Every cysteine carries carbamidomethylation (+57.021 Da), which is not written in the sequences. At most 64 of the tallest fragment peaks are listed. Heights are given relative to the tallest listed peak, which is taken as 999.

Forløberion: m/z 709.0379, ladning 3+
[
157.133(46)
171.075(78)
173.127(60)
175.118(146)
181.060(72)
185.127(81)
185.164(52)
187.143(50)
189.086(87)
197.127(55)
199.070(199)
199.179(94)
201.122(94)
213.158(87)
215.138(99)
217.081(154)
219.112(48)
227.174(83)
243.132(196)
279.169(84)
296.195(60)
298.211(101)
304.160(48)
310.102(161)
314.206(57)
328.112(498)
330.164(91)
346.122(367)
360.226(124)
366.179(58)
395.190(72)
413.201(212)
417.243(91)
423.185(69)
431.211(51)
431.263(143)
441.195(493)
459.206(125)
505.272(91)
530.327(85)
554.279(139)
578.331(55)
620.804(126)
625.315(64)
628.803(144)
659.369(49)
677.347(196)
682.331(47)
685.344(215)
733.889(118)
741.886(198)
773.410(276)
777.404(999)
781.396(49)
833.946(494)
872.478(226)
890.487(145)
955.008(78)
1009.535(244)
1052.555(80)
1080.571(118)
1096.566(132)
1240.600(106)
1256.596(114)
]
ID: ESELLSLLCAHVNEILER
Reliability: firm
Elemental formula: C91H153N25O31S; Theoretical neutral mass: 2124.0885 Da; Explained intensity: 71%; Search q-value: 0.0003; Neutral mass: 2124.092 Da
Peaks accounted for: 173.127: internal LS-CO, 175.118: y1, 189.086: a2, 199.070: b2-H2O, 199.179: internal LL-CO, 201.122: internal LS, 215.138: internal EL-CO, 217.081: b2, 227.174: internal LL, 243.132: internal EL, 296.195: internal LLS-H2O, 304.160: y2, 314.206: internal LLS, 328.112: b3-H2O, 330.164: internal SEL, 346.122: b3, 417.243: y3, 431.211: a4, 441.195: b4-H2O, 459.206: b4, 505.272: y8++, 530.327: y4, 554.279: b5-H2O, 620.804: y10++, 659.369: y5, 677.347: y11++, 733.889: y12++, 773.410: y6, 777.404: y13++, 833.946: y14++, 872.478: y7, 890.487: y15++, 955.008: y16++, 1009.535: y8, 1080.571: y9, 1240.600: y10

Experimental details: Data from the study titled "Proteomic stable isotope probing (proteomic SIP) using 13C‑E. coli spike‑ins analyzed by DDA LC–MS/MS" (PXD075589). The sample: organism: mouse gut microbiome with Escherichia coli spike-in; material: feces peptides spiked with E. coli peptides; treatment: 13C-labeled E. coli peptide spike-in; dose: 50 atom% 13C. Protease used: trypsin. The peptide ions were fragmented by HCD; the mass spectrometer was Orbitrap Fusion.